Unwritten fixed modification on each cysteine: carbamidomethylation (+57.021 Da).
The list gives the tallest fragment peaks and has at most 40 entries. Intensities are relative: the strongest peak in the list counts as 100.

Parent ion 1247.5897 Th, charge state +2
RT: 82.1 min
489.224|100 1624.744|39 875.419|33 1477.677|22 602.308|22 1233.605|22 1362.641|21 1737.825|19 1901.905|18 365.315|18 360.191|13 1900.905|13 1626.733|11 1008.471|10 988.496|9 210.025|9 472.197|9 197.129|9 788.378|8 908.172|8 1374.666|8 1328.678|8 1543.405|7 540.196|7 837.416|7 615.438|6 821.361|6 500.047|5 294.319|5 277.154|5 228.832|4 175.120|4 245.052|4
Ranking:
* YFSPVYLFDEGSTISWIPCGR	very strong
Calculated monoisotopic mass: 2493.1675 Da
Mass error: -1.1 ppm
Source protein: Phosphoribulokinase, chloroplastic (At1g32060, P25697)
Protein positions: 271-291
Observed mass: 2493.165 Da
Order taken from the database: Y1-V5, G11-T13, P18-G20
Assignments:
y1: 175.120
y4: 489.224
y5: 602.308
y6: 788.378
y7: 875.419
y8: 988.496
y11: 1233.605
y12: 1362.641
y13: 1477.677
y14: 1624.744
y15: 1737.825
y16: 1900.905
y4-NH3: 472.197
internal PV: 197.129
internal YL: 277.154
internal PVY: 360.191
y16 isotope: 1901.905

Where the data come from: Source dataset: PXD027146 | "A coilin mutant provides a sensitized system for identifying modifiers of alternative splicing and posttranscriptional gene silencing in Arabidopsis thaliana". The sample is from Arabidopsis thaliana. The sample: strain: Col-0; material: seedlings; time: 2 weeks old. The protease here was trypsin. The peptide ions were fragmented by HCD; the mass spectrometer was Q Exactive.